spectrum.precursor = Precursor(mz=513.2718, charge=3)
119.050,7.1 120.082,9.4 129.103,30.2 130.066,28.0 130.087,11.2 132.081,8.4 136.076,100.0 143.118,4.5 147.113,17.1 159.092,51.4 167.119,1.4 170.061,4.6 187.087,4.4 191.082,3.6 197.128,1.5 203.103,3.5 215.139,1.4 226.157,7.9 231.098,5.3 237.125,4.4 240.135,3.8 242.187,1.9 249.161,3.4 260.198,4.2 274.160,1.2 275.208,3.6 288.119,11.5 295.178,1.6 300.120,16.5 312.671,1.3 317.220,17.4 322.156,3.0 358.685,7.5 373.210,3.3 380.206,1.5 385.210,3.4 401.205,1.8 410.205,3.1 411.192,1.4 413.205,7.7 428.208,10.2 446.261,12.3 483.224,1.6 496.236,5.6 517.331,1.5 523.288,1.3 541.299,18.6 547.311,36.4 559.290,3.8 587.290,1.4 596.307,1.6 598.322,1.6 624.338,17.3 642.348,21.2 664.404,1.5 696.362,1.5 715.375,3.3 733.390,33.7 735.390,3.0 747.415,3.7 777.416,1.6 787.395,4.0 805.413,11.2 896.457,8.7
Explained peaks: y1 147.113, y2 260.198, y3 317.220, y4 446.261, y5 547.311, y5 2+ 274.160, y6 733.390, y7 896.457, b2 226.157, b5 541.299, b6 642.348, b7 805.413, y1-H2O 129.103, y1-NH3 130.087, y2-H2O 242.187, y6-H2O 715.375, y6-NH3 2+ 358.685, b3-H2O 295.178, b4-H2O 410.205, b4-NH3 411.192, b5-H2O 523.288, b6-H2O 624.338, b6-H2O 2+ 312.671, b7-H2O 787.395, a7 777.416, int(LT-H2O) 197.128, int(TE-CO) 203.103, int(LT) 215.139, int(TE) 231.098, int(TEG) 288.119, int(PSD) 300.120, int(TEGL) 401.205, int(PSDL) 413.205, imm. Y 136.076, imm. W 159.092
Peptide: KPSDLTYWTEGLK
Conf.: 0.99
Mods: none
Chemical formula: C71H108N16O22
Error: +7.2 ppm
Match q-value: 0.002
Protein's organism: Dictyostelium discoideum
Specificity: one end was not made by the enzyme
Stretches of unproven order: K1-P2, S3-L5

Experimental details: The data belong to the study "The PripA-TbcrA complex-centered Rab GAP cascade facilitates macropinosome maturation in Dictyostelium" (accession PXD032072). organism=Dictyostelium discoideum. Anti-GFP immunoprecipitation from cell lysates, SDS-PAGE, lane cut into three slices, in-gel trypsin digestion; Easy-nLC1000 C18 120 min gradient, Q Exactive top-15 DDA HCD. For digestion, trypsin was used. Acquired on Q Exactive with HCD.